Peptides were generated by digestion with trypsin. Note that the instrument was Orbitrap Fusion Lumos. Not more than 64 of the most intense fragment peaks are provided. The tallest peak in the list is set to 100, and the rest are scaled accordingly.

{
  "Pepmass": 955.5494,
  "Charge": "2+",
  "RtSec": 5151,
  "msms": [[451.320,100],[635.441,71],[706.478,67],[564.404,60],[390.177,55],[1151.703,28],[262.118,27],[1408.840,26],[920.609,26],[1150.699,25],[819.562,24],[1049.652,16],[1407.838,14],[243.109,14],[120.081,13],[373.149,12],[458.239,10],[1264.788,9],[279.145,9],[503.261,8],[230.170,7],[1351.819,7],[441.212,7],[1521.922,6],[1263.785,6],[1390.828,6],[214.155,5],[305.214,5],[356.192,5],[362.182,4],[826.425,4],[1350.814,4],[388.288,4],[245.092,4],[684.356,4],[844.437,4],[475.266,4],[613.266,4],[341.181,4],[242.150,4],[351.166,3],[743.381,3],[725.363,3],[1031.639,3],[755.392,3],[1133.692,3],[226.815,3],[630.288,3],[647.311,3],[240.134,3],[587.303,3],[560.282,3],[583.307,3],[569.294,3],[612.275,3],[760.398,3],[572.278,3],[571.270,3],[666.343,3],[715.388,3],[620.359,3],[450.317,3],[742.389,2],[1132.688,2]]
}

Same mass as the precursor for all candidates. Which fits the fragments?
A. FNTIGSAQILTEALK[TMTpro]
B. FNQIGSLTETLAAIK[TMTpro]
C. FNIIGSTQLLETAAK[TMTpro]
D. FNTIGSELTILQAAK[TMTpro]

FNQIGSLTETLAAIK[TMTpro], labeled B.

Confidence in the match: 99%
Annotated peaks:
ion	m/z
y1 +K[TMTpro]	451.320
y2 +I	564.404
y3 +A	635.441
y4 +A	706.478
y5 +L	819.562
y6 +T	920.609
y7 +E	1049.652
y8 +T	1150.699
y9 +L	1263.785
y10 +S	1350.814
y11 +G	1407.838
b2 +FN	262.118
b3 +Q	390.177
b4 +I	503.261
b5 +G	560.282
b6 +S	647.311
b7 +L	760.398
y7-H2O	1031.639
y8-H2O	1132.688
b2-NH3	245.092
b3-NH3	373.149
b6-NH3	630.288
b7-H2O	742.389
a3	362.182
a4	475.266
internal QI-CO	214.155
internal QI	242.150
internal NQ	243.109
internal NQI	356.192
F immonium	120.081
intact tag	305.214
y8-H2O M+1	1133.692
y8 M+1	1151.703
y9 M+1	1264.788
y10 M+1	1351.819